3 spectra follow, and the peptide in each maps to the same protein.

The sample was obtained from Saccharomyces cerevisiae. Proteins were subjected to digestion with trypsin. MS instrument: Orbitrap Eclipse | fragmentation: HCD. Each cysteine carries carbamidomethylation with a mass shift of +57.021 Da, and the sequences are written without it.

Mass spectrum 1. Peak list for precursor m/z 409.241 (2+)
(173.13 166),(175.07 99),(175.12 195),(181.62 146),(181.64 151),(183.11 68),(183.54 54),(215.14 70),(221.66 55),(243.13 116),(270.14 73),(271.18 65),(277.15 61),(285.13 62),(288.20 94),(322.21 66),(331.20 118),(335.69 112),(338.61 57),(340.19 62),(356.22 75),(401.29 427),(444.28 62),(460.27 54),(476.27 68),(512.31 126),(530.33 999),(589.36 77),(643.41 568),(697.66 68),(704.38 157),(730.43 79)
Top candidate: SSIELLR 0.99
Peak assignments:
530.33  y4
643.41  y5
401.29  y3
175.12  y1
512.31  y4-18
243.13  int. IE
175.07  b2
288.20  y2
730.43  y6
356.22  int. IEL
270.14  b3-18
215.14  int. IE-28
322.21  y5^2
271.18  y2-17

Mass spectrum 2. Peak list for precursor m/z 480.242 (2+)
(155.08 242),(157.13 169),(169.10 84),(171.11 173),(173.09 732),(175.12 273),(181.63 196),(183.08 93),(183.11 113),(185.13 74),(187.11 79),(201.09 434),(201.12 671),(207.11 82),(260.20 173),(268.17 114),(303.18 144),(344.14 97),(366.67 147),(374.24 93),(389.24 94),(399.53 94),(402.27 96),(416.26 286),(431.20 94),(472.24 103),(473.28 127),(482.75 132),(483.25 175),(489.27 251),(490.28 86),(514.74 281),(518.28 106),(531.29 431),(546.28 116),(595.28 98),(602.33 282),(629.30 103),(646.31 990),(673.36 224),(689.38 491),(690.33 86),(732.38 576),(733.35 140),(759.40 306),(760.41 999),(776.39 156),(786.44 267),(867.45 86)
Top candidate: EAIDDIQR 0.99
Peak assignments:
646.31  y5
173.09  a2
201.09  b2
531.29  y4
759.40  y6
416.26  y3
175.12  y1
303.18  y2
344.14  int. IDD
183.08  b2-18

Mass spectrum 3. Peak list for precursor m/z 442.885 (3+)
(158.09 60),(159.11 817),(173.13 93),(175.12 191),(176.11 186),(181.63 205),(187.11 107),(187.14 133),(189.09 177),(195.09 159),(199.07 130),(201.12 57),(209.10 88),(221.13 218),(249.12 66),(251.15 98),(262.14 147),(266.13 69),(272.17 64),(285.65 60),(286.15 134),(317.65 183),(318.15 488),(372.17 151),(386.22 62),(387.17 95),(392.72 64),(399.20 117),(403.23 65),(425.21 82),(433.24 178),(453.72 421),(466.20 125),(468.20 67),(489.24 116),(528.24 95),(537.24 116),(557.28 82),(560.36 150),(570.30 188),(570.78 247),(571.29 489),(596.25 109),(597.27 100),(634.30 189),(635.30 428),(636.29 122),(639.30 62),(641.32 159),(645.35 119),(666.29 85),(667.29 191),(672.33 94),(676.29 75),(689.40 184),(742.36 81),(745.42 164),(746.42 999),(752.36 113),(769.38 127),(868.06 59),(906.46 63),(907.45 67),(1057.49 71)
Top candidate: SVYAHQIEHDK 0.99
Peak assignments:
159.11  a2
453.72  y7^2
570.78  y9^2
641.32  y5
372.17  int. YAH
262.14  y2
769.38  y6
399.20  y3
489.24  y8^2
752.36  y6-17
187.11  b2
528.24  y4

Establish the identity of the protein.
Phospholipid-transporting ATPase NEO1 (NEO1, P40527).

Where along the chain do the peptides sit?
EAIDDIQR (237-244), SVYAHQIEHDK (468-478), SSIELLR (758-764).

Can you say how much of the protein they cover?
26 of 1151 residues; coverage 2%.